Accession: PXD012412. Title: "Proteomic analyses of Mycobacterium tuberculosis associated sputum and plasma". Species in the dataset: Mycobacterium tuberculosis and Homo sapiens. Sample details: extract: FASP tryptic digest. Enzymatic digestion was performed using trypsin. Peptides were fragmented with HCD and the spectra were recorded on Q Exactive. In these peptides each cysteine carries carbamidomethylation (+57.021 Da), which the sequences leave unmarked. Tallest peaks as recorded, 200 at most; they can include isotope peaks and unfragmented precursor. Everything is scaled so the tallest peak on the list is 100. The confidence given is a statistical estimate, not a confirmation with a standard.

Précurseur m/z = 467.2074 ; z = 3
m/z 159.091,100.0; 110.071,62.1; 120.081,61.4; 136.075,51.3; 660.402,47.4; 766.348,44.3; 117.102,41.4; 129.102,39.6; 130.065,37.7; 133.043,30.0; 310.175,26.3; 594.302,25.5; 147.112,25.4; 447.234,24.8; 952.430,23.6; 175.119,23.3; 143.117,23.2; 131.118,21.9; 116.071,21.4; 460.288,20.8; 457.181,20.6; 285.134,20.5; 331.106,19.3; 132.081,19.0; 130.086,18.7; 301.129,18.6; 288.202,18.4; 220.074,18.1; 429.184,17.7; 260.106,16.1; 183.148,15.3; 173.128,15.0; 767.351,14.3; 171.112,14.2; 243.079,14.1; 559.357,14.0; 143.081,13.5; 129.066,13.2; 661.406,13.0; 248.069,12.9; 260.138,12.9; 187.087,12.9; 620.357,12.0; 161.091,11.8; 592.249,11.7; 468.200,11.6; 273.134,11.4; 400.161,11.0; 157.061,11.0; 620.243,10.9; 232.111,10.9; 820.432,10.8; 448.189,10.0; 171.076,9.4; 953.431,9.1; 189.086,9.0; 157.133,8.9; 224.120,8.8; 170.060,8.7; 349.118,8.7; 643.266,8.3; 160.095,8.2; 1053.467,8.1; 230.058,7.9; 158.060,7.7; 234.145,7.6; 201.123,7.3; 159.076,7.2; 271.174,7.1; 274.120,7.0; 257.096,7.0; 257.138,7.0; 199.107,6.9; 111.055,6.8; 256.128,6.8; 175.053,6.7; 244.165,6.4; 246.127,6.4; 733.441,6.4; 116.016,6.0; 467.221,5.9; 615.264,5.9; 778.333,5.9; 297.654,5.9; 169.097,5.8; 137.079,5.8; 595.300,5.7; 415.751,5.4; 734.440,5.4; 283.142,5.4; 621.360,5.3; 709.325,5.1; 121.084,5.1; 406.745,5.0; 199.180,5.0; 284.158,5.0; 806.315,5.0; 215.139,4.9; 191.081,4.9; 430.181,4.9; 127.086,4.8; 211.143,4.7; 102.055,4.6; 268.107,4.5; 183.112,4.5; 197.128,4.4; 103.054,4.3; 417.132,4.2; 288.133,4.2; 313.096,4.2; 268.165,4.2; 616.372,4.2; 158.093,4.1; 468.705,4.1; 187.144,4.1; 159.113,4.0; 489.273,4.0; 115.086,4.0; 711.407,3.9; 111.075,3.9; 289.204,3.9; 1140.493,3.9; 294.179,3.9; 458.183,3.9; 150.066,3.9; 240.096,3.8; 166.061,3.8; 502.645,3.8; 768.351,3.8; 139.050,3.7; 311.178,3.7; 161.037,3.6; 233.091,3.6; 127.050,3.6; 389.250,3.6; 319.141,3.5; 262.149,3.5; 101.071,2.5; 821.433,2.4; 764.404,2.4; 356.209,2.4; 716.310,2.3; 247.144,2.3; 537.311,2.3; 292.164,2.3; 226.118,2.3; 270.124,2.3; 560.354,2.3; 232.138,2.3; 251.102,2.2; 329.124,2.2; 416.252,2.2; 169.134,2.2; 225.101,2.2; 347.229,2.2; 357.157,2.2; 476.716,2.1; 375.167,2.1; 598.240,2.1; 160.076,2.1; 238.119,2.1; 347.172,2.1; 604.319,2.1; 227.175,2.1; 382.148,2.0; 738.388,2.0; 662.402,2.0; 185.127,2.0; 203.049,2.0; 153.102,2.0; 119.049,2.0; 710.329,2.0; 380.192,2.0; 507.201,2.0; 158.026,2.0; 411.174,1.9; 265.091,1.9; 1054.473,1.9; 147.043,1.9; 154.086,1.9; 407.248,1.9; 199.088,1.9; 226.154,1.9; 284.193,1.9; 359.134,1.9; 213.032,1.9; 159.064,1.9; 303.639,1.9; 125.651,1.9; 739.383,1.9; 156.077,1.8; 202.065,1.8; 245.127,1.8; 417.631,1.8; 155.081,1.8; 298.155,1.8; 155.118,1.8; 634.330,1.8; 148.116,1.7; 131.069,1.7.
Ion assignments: 147.112 = y1 +K, 310.175 = y2 +Y, 447.234 = y3 +H, 224.120 = y3++, 594.302 = y4 +F, 297.654 = y4++, 709.325 = y5 +D, 766.348 = y6 +G, 952.430 = y7 +W, 476.716 = y7++, 1053.467 = y8 +T, 260.106 = b2 +VC, 448.189 = b4 +ST, 806.315 = b7 +WGD, 129.102 = y1-H2O, 130.086 = y1-NH3, 292.164 = y2-H2O, 375.167 = y6-NH3++, 329.124 = b3-H2O, 232.111 = a2, 319.141 = a3, 331.106 = int CST-H2O, 349.118 = int CST, 359.134 = int WGD, 400.161 = int DFH, 457.181 = int GDFH, 110.071 = immonium H, 120.081 = immonium F, 133.043 = immonium C(cam), 136.075 = immonium Y, 159.091 = immonium W, 111.075 = immonium H isotope, 121.084 = immonium F isotope, 137.079 = immonium Y isotope, 148.116 = y1 isotope, 160.095 = immonium W isotope, 298.155 = y4++ isotope, 311.178 = y2 isotope, 458.183 = int GDFH isotope, 595.300 = y4 isotope, 710.329 = y5 isotope, 767.351 = y6 isotope, 768.351 = y6 2nd isotope, 953.431 = y7 isotope, 1054.473 = y8 isotope
Possible sequences:
1. VCSTWGDFHYK (confidence 99%)
Mods: only the fixed ones
Mass error: -1.6 ppm
Share of listed intensity explained: 41%
Source protein: Mucin-5B (MUC5B, Q9HC84)
Measured neutral mass: 1398.600 Da